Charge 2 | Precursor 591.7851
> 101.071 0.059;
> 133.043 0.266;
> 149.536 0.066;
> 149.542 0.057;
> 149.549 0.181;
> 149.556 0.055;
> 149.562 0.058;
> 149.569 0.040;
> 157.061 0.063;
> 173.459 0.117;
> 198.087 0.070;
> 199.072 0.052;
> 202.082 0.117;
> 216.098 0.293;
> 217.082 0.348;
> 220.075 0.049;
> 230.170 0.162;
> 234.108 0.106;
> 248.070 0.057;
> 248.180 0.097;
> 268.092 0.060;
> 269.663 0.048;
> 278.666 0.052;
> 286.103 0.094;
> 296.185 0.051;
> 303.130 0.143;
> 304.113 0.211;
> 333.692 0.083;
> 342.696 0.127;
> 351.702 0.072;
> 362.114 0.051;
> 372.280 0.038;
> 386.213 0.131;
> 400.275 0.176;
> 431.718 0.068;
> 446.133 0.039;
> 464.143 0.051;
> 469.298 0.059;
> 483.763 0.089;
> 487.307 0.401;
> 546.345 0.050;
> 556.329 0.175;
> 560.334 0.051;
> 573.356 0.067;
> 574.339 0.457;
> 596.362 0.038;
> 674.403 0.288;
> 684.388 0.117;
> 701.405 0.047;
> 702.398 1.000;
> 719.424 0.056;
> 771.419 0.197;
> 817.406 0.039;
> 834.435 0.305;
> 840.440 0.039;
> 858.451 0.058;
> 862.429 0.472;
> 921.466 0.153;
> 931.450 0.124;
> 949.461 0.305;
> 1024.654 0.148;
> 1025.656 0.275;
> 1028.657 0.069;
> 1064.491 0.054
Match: [TMT6plex]-GLSSQC[Carbamidomethyl]SNT
Estimated probability: 99%
Formula: C43[13C]4H80N13[15N]O19S; Monoisotopic mass: 1181.5549 Da; Error: +0.6 ppm; Intensity explained: 67%; Source protein: Semenogelin-2 (SEMG2, Q02383); Protein positions: 154-162; Order not fixed by the main ion series: G1-L2, N8-T9
Annotated peaks:
> 101.071 0.059 "Q immonium";
> 133.043 0.266 "C(cam) immonium";
> 149.536 0.066 "unassigned";
> 149.542 0.057 "unassigned";
> 149.549 0.181 "unassigned";
> 149.556 0.055 "unassigned";
> 149.562 0.058 "unassigned";
> 149.569 0.040 "unassigned";
> 157.061 0.063 "unassigned";
> 173.459 0.117 "unassigned";
> 198.087 0.070 "unassigned";
> 199.072 0.052 "unassigned";
> 202.082 0.117 "internal SN";
> 216.098 0.293 "y2-H2O";
> 217.082 0.348 "y2-NH3";
> 220.075 0.049 "internal C[Carbamidomethyl]S-CO";
> 230.170 0.162 "intact tag";
> 234.108 0.106 "y2";
> 248.070 0.057 "internal C[Carbamidomethyl]S";
> 248.180 0.097 "unassigned";
> 268.092 0.060 "unassigned";
> 269.663 0.048 "unassigned";
> 278.666 0.052 "unassigned";
> 286.103 0.094 "unassigned";
> 296.185 0.051 "unassigned";
> 303.130 0.143 "y3-H2O";
> 304.113 0.211 "y3-NH3";
> 333.692 0.083 "unassigned";
> 342.696 0.127 "unassigned";
> 351.702 0.072 "unassigned";
> 362.114 0.051 "internal C[Carbamidomethyl]SN";
> 372.280 0.038 "a2";
> 386.213 0.131 "unassigned";
> 400.275 0.176 "b2";
> 431.718 0.068 "unassigned";
> 446.133 0.039 "unassigned";
> 464.143 0.051 "y4-NH3";
> 469.298 0.059 "b3-H2O";
> 483.763 0.089 "unassigned";
> 487.307 0.401 "b3";
> 546.345 0.050 "a4";
> 556.329 0.175 "b4-H2O";
> 560.334 0.051 "unassigned";
> 573.356 0.067 "unassigned";
> 574.339 0.457 "b4";
> 596.362 0.038 "unassigned";
> 674.403 0.288 "a5";
> 684.388 0.117 "b5-H2O";
> 701.405 0.047 "unassigned";
> 702.398 1.000 "b5";
> 719.424 0.056 "unassigned";
> 771.419 0.197 "unassigned";
> 817.406 0.039 "unassigned";
> 834.435 0.305 "a6";
> 840.440 0.039 "unassigned";
> 858.451 0.058 "unassigned";
> 862.429 0.472 "b6";
> 921.466 0.153 "a7";
> 931.450 0.124 "b7-H2O";
> 949.461 0.305 "b7";
> 1024.654 0.148 "unassigned";
> 1025.656 0.275 "unassigned";
> 1028.657 0.069 "unassigned";
> 1064.491 0.054 "unassigned"

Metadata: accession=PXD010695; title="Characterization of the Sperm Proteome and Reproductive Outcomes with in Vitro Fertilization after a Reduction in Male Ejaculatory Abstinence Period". Species: Homo sapiens. The sample: material: sperm from semen; clinical group: normal. Protease for the digest: trypsin. Run on Orbitrap Fusion, fragmented with HCD.